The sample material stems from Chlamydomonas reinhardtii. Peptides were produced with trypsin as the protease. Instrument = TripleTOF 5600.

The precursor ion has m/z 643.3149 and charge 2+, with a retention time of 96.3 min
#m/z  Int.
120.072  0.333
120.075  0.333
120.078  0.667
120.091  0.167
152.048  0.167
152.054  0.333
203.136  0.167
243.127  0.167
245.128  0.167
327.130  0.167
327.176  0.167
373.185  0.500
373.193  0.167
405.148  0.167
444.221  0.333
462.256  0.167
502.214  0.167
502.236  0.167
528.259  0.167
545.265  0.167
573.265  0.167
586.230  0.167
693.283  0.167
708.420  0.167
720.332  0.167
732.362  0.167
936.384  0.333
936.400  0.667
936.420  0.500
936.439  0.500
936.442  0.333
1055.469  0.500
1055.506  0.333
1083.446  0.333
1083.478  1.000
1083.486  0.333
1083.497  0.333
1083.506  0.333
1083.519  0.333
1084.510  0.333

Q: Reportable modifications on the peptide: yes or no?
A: Modifications to report: none.

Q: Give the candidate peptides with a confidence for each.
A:
  APFQEFTDFLA | confident, 99%

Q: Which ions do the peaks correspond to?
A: b9 = 1083.478 | imm. F = 120.078 | b8 = 936.400 | PFQ internal = 373.185 | b4 = 444.221 | y2 = 203.136 | a5 = 545.265 | b5 = 573.265 | b6 = 720.332